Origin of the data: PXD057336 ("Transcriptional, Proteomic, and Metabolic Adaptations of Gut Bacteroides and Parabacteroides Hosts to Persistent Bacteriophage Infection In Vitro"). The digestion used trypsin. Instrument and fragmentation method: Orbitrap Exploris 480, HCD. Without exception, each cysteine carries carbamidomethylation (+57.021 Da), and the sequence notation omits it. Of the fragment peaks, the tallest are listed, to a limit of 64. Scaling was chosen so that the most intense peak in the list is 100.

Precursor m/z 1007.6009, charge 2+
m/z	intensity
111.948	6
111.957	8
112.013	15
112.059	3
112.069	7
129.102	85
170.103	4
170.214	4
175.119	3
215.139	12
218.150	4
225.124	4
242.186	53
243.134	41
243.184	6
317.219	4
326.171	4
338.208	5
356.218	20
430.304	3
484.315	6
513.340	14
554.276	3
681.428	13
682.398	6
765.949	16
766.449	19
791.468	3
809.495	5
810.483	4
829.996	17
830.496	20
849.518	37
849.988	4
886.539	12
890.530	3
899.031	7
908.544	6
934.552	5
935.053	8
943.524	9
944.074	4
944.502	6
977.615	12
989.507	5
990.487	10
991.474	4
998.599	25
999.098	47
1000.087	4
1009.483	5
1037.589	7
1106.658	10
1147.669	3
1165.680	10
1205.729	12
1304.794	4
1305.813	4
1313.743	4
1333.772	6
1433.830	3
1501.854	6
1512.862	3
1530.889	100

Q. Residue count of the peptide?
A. 19 residues in total.

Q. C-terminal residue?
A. Lysine, K.

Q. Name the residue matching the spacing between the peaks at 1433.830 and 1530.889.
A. Gap 97.059: proline (P), residue mass 97.053.

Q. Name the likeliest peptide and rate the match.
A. EILKPEVVEKPAPAPVVAK (secure)

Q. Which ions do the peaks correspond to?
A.
* 218.15 = y2
* 317.22 = y3
* 513.34 = y5
* 681.43 = y7
* 849.52 = y9
* 977.62 = y10
* 1106.66 = y11
* 1205.73 = y12
* 1304.79 = y13
* 1433.83 = y14
* 1530.89 = y15
* 765.95 = y15 2+
* 830.00 = y16 2+
* 886.54 = y17 2+
* 243.13 = b2
* 356.22 = b3
* 484.32 = b4
* 908.54 = b8
* 1037.59 = b9
* 1165.68 = b10
* 1333.77 = b12
* 1501.85 = b14
* 899.03 = b17 2+
* 934.55 = b18 2+
* 129.10 = y1-H2O
* 225.12 = b2-H2O
* 338.21 = b3-H2O
* 791.47 = b7-H2O
* 890.53 = b8-H2O
* 1147.67 = b10-H2O
* 215.14 = a2
* 998.60 = parent-H2O 2+
* 242.19 = int. LK
* 326.17 = int. PEV
* 766.45 = y15 2+ 13C
* 830.50 = y16 2+ 13C
* 935.05 = b18 2+ 13C
* 999.10 = parent-H2O 2+ 13C